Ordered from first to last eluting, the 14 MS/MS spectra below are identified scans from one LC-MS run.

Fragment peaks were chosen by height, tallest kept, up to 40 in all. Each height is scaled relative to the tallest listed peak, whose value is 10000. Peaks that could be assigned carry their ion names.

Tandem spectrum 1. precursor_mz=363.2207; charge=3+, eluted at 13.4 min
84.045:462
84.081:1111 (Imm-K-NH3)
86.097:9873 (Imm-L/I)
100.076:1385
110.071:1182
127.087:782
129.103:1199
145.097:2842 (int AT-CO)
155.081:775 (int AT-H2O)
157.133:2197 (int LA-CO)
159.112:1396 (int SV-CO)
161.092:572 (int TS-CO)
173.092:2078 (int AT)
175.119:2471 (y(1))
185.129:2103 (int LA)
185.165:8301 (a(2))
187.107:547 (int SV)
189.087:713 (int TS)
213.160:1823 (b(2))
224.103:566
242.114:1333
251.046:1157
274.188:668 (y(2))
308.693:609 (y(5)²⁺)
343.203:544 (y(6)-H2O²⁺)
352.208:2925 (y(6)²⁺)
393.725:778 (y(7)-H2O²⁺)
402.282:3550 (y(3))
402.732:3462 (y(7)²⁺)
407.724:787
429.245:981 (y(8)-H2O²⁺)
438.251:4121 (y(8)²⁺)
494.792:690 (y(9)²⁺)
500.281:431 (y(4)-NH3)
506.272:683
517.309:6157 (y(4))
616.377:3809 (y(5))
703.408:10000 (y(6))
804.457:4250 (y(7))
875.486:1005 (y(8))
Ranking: {"VLATSVDKVR": "firm"}
Modifications: none; Theoretical neutral mass: 1086.6397 Da; From protein: Cell division control protein 73 C-terminal domain-containing protein (SMACR_00900, A0A8S8ZNL9)

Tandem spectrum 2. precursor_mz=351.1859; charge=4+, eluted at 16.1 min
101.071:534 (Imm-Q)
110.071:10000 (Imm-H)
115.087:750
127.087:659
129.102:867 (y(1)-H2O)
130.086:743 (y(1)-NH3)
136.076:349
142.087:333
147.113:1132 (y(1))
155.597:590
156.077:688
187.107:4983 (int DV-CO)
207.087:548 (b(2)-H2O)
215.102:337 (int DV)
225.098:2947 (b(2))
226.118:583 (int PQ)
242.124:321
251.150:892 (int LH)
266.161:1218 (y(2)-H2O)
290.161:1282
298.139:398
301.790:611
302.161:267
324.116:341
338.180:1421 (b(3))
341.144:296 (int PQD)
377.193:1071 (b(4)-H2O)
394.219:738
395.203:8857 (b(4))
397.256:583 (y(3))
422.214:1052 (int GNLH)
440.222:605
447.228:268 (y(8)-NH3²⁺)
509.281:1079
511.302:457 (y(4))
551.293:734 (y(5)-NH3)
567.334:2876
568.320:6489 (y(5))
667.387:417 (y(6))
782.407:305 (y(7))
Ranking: {"HSIGPQDVGNLHK": "firm"}
Modifications: none; Theoretical neutral mass: 1400.7161 Da; From protein: tRNA nucleotidyltransferase (SMACR_03810, A0A8S9A8F0)

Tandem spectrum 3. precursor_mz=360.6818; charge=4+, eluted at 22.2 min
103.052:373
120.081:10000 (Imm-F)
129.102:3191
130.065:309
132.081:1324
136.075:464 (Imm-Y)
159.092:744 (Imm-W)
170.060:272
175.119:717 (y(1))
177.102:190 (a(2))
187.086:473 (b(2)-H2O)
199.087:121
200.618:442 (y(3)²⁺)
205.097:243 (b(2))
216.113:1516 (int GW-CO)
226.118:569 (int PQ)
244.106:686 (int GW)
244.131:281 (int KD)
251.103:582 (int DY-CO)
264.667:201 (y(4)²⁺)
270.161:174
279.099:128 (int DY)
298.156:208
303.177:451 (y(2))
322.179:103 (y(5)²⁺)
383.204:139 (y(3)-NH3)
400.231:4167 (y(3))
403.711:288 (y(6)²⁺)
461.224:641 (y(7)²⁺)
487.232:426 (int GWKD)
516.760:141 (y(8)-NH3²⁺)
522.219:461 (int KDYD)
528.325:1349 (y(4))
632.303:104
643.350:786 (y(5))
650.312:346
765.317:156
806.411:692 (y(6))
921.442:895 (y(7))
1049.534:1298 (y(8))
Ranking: {"FGWKDYDKPQR": "firm"}
Modifications: none; Theoretical neutral mass: 1438.6993 Da; From protein: Eukaryotic translation initiation factor 3 subunit D (SMACR_00329, A0A8S9A703)

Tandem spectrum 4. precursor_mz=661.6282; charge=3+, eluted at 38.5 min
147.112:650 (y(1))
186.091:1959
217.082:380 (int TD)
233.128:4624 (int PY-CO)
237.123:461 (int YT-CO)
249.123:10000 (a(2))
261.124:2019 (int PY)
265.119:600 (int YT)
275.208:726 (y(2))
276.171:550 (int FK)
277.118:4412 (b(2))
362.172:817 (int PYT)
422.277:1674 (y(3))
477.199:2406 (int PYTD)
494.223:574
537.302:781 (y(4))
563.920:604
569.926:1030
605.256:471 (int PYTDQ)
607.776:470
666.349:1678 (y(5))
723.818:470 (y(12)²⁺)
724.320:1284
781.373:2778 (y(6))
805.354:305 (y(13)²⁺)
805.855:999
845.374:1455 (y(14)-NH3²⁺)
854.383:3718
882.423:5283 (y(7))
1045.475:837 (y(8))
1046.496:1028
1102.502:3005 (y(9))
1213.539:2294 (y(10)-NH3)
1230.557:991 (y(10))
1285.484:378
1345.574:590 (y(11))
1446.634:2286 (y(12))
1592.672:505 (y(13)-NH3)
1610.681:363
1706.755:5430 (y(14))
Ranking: {"FEPYTDQGYTDEDFKK": "firm"}
Modifications: none; Theoretical neutral mass: 1981.8582 Da

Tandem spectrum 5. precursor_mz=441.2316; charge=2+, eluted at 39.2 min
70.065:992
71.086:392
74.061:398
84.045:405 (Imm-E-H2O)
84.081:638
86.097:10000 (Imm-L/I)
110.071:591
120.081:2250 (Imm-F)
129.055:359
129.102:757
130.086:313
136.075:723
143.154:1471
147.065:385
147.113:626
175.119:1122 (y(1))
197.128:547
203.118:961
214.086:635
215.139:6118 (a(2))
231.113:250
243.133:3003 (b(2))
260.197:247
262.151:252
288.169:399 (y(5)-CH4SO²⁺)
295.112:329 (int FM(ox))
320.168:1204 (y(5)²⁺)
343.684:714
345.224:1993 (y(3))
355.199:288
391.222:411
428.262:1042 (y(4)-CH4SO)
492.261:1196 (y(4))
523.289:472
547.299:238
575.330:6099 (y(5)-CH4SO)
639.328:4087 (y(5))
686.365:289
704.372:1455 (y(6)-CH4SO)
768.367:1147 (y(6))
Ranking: {"LEFM(ox)GLR": "firm"}
Modifications: oxidation on M4; Theoretical neutral mass: 880.4477 Da; From protein: Mannose-1-phosphate guanyltransferase (SMACR_08304, A0A8S8ZQ17)

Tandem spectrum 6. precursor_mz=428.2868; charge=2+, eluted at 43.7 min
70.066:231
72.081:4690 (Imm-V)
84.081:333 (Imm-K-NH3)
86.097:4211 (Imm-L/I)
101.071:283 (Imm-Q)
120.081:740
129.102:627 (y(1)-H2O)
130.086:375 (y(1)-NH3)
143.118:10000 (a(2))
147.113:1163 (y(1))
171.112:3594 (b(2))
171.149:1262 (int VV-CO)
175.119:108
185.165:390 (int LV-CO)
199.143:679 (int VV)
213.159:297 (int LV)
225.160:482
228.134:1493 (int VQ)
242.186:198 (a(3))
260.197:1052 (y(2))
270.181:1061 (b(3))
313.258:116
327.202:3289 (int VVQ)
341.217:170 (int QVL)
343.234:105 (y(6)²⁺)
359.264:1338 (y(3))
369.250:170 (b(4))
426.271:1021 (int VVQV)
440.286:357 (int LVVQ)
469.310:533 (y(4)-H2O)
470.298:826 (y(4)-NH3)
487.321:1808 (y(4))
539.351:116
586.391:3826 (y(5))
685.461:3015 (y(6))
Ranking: {"GLVVQVLK": "firm"}
Modifications: none; Theoretical neutral mass: 854.5589 Da; From protein: Nucleoporin (SMACR_06686, A0A8S8ZEC8)

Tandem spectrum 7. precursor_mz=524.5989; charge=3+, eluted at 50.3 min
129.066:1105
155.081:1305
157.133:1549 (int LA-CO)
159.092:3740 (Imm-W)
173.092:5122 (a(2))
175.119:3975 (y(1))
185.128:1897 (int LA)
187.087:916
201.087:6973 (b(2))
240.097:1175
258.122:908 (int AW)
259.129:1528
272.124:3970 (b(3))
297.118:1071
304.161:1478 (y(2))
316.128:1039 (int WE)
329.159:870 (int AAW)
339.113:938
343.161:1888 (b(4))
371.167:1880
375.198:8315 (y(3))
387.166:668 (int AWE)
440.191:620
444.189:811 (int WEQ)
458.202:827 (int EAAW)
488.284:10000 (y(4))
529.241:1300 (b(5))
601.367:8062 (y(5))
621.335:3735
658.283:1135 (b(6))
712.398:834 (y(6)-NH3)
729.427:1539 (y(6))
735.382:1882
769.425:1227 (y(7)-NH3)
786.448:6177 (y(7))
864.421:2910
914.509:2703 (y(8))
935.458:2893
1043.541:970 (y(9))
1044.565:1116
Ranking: {"AEAAWEQGQLLAER": "firm"}
Modifications: none; Theoretical neutral mass: 1570.7740 Da; From protein: ubiquitinyl hydrolase 1 (SMACR_08750, A0A8S9A009)

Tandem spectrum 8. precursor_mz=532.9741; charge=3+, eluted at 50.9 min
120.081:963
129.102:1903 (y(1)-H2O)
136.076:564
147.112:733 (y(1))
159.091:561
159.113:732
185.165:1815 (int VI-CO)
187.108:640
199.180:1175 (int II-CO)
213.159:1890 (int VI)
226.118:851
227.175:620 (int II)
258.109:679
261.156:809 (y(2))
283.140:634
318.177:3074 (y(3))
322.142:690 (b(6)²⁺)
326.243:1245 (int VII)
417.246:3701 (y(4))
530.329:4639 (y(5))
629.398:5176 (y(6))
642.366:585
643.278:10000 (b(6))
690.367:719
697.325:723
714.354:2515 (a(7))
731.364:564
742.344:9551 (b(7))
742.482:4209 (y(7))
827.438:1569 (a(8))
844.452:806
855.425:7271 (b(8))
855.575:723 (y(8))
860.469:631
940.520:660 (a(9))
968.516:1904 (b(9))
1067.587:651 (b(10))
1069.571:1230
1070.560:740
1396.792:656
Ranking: {"AERGNDVIIVLVGNK": "firm"}
Modifications: none; Theoretical neutral mass: 1595.8995 Da; From protein: Uncharacterized protein (SMACR_07167, A0A8S8ZQL1)

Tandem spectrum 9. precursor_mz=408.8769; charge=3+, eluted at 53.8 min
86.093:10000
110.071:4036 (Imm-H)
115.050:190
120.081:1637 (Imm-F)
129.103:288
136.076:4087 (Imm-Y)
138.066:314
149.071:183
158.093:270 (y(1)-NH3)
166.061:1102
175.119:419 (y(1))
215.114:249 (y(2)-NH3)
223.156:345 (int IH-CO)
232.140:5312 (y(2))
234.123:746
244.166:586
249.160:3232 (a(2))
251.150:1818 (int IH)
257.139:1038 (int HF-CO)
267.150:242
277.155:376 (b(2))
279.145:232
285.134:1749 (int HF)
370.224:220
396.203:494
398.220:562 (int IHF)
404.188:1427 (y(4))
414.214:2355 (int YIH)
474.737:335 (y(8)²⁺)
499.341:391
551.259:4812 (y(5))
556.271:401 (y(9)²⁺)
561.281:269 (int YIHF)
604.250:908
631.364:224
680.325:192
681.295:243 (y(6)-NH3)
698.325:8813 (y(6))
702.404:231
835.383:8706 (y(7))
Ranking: {"IYIHFFGDGR": "firm"}
Modifications: none; Theoretical neutral mass: 1223.6087 Da

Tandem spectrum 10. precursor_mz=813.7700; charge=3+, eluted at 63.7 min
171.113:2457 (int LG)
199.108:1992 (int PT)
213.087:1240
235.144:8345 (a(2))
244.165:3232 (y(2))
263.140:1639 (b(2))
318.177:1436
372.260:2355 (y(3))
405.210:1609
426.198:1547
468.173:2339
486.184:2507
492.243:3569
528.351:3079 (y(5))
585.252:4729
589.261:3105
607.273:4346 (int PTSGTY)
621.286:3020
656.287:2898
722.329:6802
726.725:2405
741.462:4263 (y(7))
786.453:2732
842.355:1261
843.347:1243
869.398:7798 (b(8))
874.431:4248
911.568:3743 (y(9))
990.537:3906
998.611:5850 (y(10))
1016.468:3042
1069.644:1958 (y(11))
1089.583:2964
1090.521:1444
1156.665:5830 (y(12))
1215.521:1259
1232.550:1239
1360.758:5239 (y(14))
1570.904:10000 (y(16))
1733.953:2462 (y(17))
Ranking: {"YVPTSGTYPLGFSASGINVGVKPK": "firm"}
Modifications: none; Theoretical neutral mass: 2438.2846 Da; From protein: Arginine biosynthesis bifunctional protein ArgJ, mitochondrial (SMACR_03990, A0A8S8ZZZ4)
Likely co-fragmented peptide: DPDSAVAGEGGSYDTFFTESSNGK [z=3] - 213.087 b(2), 318.177 y(3), 405.210 y(4), 486.184 b(5), 492.243 y(5), 585.252 b(6), 621.286 y(6), 656.287 b(7), 722.329 y(7), 842.355 b(9), 1016.468 y(9), 1232.550 y(11)

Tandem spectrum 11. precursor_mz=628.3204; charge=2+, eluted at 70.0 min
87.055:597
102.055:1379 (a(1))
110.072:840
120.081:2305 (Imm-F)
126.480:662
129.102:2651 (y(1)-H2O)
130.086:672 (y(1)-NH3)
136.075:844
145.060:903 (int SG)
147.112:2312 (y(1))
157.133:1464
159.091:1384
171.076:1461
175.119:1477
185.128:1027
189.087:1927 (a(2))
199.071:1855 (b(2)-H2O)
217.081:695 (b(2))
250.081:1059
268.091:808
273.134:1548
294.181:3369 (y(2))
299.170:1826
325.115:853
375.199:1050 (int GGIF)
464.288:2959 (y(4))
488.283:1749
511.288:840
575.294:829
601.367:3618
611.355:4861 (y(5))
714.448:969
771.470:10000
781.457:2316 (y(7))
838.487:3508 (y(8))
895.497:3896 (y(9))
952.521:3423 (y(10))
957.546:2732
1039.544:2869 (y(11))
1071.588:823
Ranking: {"ESSGGGGIFGLFK": "firm"}
Modifications: none; Theoretical neutral mass: 1254.6245 Da; From protein: Protein kinase domain-containing protein (SMACR_03888, A0A8S8ZR33)

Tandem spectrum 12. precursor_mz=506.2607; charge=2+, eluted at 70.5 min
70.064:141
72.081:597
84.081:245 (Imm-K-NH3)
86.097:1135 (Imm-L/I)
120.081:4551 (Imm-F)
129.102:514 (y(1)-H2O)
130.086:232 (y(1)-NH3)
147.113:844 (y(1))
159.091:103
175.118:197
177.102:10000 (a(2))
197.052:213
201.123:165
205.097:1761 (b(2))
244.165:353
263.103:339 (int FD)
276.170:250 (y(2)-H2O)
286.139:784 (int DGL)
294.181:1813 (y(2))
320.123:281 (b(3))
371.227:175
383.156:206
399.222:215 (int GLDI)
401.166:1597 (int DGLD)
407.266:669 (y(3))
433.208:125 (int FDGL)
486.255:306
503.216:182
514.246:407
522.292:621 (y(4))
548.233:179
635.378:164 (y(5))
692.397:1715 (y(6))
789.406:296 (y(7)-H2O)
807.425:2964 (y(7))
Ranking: {"GFDGLDIFK": "firm"}
Modifications: none; Theoretical neutral mass: 1010.5073 Da; From protein: Ecp2 effector protein-like domain-containing protein (SMACR_07464, A0A8S8ZJ77)

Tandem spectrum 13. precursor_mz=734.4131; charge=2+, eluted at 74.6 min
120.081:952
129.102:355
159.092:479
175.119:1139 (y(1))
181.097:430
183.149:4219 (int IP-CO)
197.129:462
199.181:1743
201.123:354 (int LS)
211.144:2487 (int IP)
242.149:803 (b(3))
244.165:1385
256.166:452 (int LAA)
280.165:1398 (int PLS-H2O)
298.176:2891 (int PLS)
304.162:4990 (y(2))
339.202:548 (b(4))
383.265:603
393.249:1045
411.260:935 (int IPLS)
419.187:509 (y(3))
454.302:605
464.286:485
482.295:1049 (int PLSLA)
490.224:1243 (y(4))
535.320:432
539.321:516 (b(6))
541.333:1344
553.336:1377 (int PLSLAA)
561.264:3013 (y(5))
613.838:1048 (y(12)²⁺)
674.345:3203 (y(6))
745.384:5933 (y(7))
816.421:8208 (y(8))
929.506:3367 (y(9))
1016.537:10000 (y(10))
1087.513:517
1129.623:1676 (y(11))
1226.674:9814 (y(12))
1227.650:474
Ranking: {"GAIPLSLAAIAADER": "firm"}
Modifications: none; Theoretical neutral mass: 1466.8093 Da; From protein: PH domain-containing protein (SMACR_06524, A0A8S8ZBH8)

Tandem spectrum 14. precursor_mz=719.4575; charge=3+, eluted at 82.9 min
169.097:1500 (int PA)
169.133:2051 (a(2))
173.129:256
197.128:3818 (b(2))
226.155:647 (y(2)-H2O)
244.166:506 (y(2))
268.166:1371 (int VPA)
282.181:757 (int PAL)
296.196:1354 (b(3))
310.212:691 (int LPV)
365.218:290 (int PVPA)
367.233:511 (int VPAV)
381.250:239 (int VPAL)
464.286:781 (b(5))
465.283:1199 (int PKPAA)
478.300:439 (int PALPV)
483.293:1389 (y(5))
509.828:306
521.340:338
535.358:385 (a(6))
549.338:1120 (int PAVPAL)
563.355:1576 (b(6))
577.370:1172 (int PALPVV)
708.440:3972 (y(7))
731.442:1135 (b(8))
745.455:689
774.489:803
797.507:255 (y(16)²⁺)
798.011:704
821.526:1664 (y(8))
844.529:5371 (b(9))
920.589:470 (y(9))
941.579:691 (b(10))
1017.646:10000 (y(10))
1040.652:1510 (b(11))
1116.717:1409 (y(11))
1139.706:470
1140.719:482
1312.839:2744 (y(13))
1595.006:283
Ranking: {"VPVPAVPALPVVPVLPKPAAPK": "good"}
Modifications: none; Theoretical neutral mass: 2155.3497 Da; From protein: ubiquitinyl hydrolase 1 (SMACR_12609, A0A8S8ZXM1)

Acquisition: Source organism: Sordaria macrospora. Conditions of this sample: strain: R19027 (wild type); genotype: wild type; genome: PRJNA391581; material: mycelium; time: 7 days; medium: BMM liquid medium; method: trypsin digestion, pH 8. Digestion protease: trypsin.